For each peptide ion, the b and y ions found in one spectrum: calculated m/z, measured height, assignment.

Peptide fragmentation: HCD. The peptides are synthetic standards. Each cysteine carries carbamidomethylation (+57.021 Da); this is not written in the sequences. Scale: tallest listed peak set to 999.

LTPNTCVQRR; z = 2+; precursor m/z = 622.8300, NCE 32
175.119,160 y1
215.139,90 b2
410.216,30 y6 2+
467.238,20 y7 2+
515.764,999 y8 2+
566.288,160 y9 2+
718.378,10 y5
786.381,10 b7
819.425,10 y6
933.468,20 y7
1030.521,70 y8
1070.541,70 b9

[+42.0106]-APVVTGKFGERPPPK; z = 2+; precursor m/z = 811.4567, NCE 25
211.108,180 b2
244.166,20 y2
310.176,390 b3
341.218,50 y3
409.245,240 b4
438.271,320 y4
510.292,60 b5
528.303,20 y9 2+
556.814,50 y10 2+
594.372,100 y5
607.338,210 y11 2+
656.872,230 y12 2+
723.415,30 y6
754.933,999 y14 2+
780.436,180 y7
842.477,80 b8
927.505,340 y8
1028.541,30 b10
1055.600,90 y9
1112.621,270 y10
1184.642,260 b11
1213.669,380 y11
1312.737,160 y12
1411.806,30 y13

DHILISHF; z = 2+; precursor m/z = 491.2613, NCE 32
166.086,350 y1
253.093,999 b2
303.145,260 y2
366.177,390 b3
390.177,260 y3
408.722,50 b7 2+
433.748,90 y7 2+
479.261,170 b4
503.261,110 y4
592.345,70 b5
616.345,250 y5
679.377,80 b6
729.429,200 y6
816.436,160 b7